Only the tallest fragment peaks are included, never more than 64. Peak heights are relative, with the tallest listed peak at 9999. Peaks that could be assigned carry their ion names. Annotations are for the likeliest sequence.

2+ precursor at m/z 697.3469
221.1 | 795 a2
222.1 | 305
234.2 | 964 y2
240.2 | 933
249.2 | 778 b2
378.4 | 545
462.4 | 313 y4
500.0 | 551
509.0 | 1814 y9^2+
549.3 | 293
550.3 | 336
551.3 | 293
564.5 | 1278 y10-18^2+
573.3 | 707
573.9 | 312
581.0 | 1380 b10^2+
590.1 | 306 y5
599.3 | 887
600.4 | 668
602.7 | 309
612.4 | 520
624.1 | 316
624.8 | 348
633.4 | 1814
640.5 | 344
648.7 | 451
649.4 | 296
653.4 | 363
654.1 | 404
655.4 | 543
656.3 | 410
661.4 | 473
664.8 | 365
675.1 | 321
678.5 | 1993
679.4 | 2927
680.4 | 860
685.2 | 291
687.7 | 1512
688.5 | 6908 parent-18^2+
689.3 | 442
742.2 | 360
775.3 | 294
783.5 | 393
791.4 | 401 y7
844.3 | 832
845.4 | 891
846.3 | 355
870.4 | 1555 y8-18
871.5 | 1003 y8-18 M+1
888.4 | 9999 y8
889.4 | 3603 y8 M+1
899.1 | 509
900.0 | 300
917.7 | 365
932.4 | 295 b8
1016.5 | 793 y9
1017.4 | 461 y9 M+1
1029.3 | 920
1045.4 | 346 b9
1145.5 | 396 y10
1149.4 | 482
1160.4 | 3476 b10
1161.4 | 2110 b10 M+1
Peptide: C[Methylthio]VEKPSNKLDSK
Chance of being right: 99%
Molecular formula: C57H100N16O20S2; Calculated monoisotopic mass: 1392.6741 Da; Mass error: +3.7 ppm; Intensity explained: 59%; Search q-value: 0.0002; Species: Bemisia tabaci

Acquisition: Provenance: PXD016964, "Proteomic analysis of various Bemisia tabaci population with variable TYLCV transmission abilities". In terms of species, the sample is from Bemisia tabaci. Experimental condition: material: whole adult insects; medium: cotton seedlings. Cleavage enzyme: trypsin. The experiment used LTQ Orbitrap Velos as its mass spectrometer. Fragments were measured at unit resolution, so match them within 0.5 m/z.